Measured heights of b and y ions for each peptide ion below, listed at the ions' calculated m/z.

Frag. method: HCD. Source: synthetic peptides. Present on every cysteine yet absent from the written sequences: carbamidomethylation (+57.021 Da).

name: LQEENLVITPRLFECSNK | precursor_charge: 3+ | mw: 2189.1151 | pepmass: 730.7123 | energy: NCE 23
   Ion m/z       Int. annotation
--------------------------------
   147.113          1       y(1)
   242.150         40       b(2)
   371.193          7       b(3)
   500.235          3       b(4)
   575.787          5     y(9)++
   614.278          1       b(5)
   626.311         17    y(10)++
   682.853         17    y(11)++
   727.362          3       b(6)
   732.387         24    y(12)++
   788.929          6    y(13)++
   826.430          2       b(7)
   845.951         14    y(14)++
   910.472         19    y(15)++
   974.993        100    y(16)++
  1039.023          2    y(17)++

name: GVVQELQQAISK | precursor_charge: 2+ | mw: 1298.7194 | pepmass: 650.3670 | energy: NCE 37
   Ion m/z       Int. annotation
--------------------------------
   147.113         23       y(1)
   157.097         64       b(2)
   234.145        100       y(2)
   256.166         26       b(3)
   337.695          1     y(6)++
   347.229         33       y(3)
   384.224          3       b(4)
   394.237          2     y(7)++
   418.266         46       y(4)
   513.267          6       b(5)
   546.325         37       y(5)
   626.351          2       b(6)
   674.383         29       y(6)
   754.409          1       b(7)
   787.467         44       y(7)
   882.468          2       b(8)
   916.510         49       y(8)
   953.505          1       b(9)
  1044.568         17       y(9)
  1143.637          6      y(10)

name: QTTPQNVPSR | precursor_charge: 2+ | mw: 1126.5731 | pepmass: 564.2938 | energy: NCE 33
   Ion m/z       Int. annotation
--------------------------------
   175.119         15       y(1)
   230.114         27       b(2)
   331.161          7       b(3)
   359.204         59       y(3)
   399.217         65     y(7)++
   449.741         11     y(8)++
   458.272         16       y(4)
   572.315         25       y(5)
   700.374         15       y(6)
   797.426        100       y(7)
   898.474         31       y(8)
   999.522          5       y(9)

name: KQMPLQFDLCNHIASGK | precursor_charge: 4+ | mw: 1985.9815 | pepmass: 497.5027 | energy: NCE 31
   Ion m/z       Int. annotation
--------------------------------
   147.113         17       y(1)
   204.134         20       y(2)
   243.131          2     b(4)++
   257.161          7       b(2)
   291.166         38       y(3)
   299.673          5     b(5)++
   306.677          2     y(6)++
   362.203         44       y(4)
   363.698          9     y(7)++
   363.702          9     b(6)++
   372.182          5   y(10)+++
   388.201         87       b(3)
   421.205          4   y(11)+++
   443.714         42     y(8)++
   475.287         24       y(5)
   485.254         99       b(4)
   500.256         60     y(9)++
   533.936          2   y(14)+++
   557.769         62    y(10)++
   598.338         80       b(5)
   612.346         19       y(6)
   620.303          2   y(16)+++
   631.303        100    y(11)++
   631.307        100    b(10)++
   688.328          6    b(11)++
   695.333          8    y(12)++
   726.389         50       y(7)
   726.397         50       b(6)
   751.875          3    y(13)++
   886.420         39       y(8)
   999.504         14       y(9)
  1114.531         10      y(10)

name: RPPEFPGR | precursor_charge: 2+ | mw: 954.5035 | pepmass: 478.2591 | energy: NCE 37
   Ion m/z       Int. annotation
--------------------------------
   175.119         48       y(1)
   232.140          2       y(2)
   240.632          1     b(4)++
   254.161          8       b(2)
   329.193         20       y(3)
   351.214          1       b(3)
   351.682         22     y(6)++
   391.203          1     b(7)++
   400.208         47     y(7)++
   476.262         49       y(4)
   480.257         48       b(4)
   605.304         17       y(5)
   627.325         43       b(5)
   702.357         64       y(6)
   724.378          1       b(6)
   781.399         23       b(7)
   799.410        100       y(7)

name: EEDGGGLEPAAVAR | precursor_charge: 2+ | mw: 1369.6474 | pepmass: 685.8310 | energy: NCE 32
   Ion m/z       Int. annotation
--------------------------------
   175.119          6       y(1)
   246.156          9       y(2)
   259.092          6       b(2)
   345.224          6       y(3)
   374.119          1       b(3)
   416.262          5       y(4)
   431.141          1       b(4)
   487.299          3       y(5)
   488.162          1       b(5)
   545.184          1       b(6)
   584.352        100       y(6)
   658.268          2       b(7)
   713.394         42       y(7)
   787.310          1       b(8)
   826.478         15       y(8)
   883.500         19       y(9)
   940.521         14      y(10)
   997.543         18      y(11)
  1112.569         22      y(12)
  1241.612          1      y(13)

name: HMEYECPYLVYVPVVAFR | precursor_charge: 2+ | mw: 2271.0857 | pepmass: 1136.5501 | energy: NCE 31
   Ion m/z       Int. annotation
--------------------------------
   175.119         16       y(1)
   269.107         95       b(2)
   322.187          5       y(2)
   393.224         12       y(3)
   398.149         41       b(3)
   492.293          7       y(4)
   561.213         23       b(4)
   688.414         77       y(6)
   690.255         39       b(5)
   787.482         22       y(7)
   850.286         45       b(6)
   947.339          3       b(7)
   950.546         56       y(8)
  1049.614         44       y(9)
  1110.402         11       b(8)
  1162.698         21      y(10)
  1223.486         15       b(9)
  1322.554         19      b(10)
  1325.762         11      y(11)
  1422.814        100      y(12)
  1485.618          7      b(11)
  1582.845         39      y(13)
  1584.686         17      b(12)
  1711.888         18      y(14)
  1874.951         21      y(15)

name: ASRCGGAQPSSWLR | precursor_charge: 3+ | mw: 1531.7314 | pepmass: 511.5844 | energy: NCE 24
   Ion m/z       Int. annotation
--------------------------------
   175.119          4       y(1)
   288.203          2       y(2)
   295.129          3     b(6)++
   315.178          1       b(3)
   330.648         14     b(7)++
   373.203         48     y(6)++
   394.677         37     b(8)++
   443.203          1     b(9)++
   474.282          4       y(3)
   532.230          1       b(5)
   561.314         11       y(4)
   589.251         12       b(6)
   648.346         13       y(5)
   660.288         28       b(7)
   745.399        100       y(6)
   788.347         31       b(8)
   873.458          1       y(7)